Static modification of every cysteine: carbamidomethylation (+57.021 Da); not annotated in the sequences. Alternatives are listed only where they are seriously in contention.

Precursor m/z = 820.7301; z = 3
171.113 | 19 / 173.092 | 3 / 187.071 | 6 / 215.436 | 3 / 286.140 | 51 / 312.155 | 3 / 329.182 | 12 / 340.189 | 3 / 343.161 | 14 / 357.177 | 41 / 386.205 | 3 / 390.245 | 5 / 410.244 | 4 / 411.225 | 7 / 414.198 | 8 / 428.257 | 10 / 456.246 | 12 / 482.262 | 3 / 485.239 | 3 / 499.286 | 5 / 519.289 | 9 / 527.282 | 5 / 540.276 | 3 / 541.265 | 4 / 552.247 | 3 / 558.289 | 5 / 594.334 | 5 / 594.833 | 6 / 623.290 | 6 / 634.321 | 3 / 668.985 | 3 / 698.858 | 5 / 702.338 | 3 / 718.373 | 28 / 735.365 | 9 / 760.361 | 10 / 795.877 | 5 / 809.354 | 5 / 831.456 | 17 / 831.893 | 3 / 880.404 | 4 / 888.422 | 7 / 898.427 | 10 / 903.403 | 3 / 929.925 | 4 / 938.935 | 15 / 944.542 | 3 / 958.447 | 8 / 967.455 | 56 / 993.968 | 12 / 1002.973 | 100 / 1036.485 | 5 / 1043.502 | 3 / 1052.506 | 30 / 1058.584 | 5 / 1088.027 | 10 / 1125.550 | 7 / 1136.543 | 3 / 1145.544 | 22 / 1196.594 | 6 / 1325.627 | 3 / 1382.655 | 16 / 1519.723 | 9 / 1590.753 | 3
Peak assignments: 390.245 (y3+ +SRK) | 519.289 (y4+ +E) | 634.321 (y5+ +D) | 735.365 (y6+ +T) | 898.427 (y7+ +Y) | 485.239 (y8++ +A) | 1125.550 (y10+ +GV) | 1196.594 (y11+ +A) | 1325.627 (y12+ +E) | 1382.655 (y13+ +G) | 1519.723 (y14+ +H) | 760.361 (y14++) | 1590.753 (y15+ +A) | 795.877 (y15++) | 888.422 (y17++ +NA) | 938.935 (y18++ +T) | 967.455 (y19++ +G) | 1002.973 (y20++ +A) | 1052.506 (y21++ +V) | 1088.027 (y22++ +A) | 1145.544 (y23++ +D) | 171.113 (b2+ +GI) | 286.140 (b3+ +D) | 357.177 (b4+ +A) | 456.246 (b5+ +V) | 527.282 (b6+ +A) | 958.447 (y19-H2O++) | 993.968 (y20-H2O++) | 1043.502 (y21-H2O++) | 1136.543 (y23-H2O++) | 329.182 (a4+) | 499.286 (a6+) | 187.071 (internal DA)
Putative peptide: GIDAVAGTNAAHGEAGVAYTDESRK (confidence 99%)
Mass error: +0.3 ppm; Intensity explained: 74%; Backbone bonds with an ion: 19 of 24; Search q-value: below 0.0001; Source protein: transketolase (Esi_0002_0327, D7FQF5); Protein positions: 316-340; Protein's organism: Ectocarpus siliculosus; Observed mass: 2459.168 Da; Stretches of unproven order: G1-I2, N9-A10, G16-V17, S23-K25

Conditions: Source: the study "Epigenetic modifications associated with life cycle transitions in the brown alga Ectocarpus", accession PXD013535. Sample species: Ectocarpus siliculosus. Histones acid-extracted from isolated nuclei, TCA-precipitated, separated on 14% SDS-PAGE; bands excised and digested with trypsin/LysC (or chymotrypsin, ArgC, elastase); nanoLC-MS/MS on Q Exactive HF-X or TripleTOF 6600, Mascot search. Sample conditions: strain: Ec32; material: histones from isolated nuclei; extract: acid-extracted histones, SDS-PAGE gel band, protease digest. Protease used: trypsin. Instrument: Q Exactive HF-X, HCD.